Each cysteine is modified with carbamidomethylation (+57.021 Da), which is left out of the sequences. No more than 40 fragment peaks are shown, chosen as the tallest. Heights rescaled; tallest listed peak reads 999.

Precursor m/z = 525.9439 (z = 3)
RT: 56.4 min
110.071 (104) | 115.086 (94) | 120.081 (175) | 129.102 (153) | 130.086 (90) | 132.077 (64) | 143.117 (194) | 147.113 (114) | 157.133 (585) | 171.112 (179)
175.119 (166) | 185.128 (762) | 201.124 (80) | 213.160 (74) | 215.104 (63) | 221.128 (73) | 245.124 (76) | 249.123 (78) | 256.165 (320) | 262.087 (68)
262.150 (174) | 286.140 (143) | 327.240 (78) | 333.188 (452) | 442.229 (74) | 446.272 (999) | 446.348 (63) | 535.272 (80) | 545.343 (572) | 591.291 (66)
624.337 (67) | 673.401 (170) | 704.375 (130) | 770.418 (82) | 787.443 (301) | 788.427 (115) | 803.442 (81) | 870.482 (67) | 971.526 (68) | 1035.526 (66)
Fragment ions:
143.117	int AV-CO
157.133	a2
171.112	int AV
175.119	y1
185.128	b2
213.160	int VL
215.104	int VD
245.124	y2-NH3
256.165	b3
262.087	int M[Oxidation]N
262.150	y2
286.140	int AVD
333.188	y3
446.272	y4
545.343	y5
624.337	b7-H2O
673.401	y6
770.418	y7-NH3
787.443	y7
870.482	y8-CH4SO
971.526	y9-CH4SO
1035.526	y9
Ranking:
1. LAAVDATM[Oxidation]NQVLASR: confident
Modified residues: oxidation on M8; Elemental formula: C65H114N20O23S; Theoretical neutral mass: 1574.8086 Da; Cleavages seen: 10 of 14; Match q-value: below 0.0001; From protein: Protein disulfide-isomerase A6 (Pdia6, Q3TML0); Position in protein: 222-236; Order not fixed by the main ion series: L1-A2, V4-A6, T7-M8

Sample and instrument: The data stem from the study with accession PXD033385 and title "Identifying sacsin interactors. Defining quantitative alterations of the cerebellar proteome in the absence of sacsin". Species listed for the study: Homo sapiens and Mus musculus. The enzyme used for digestion was trypsin. Fragmentation type: HCD.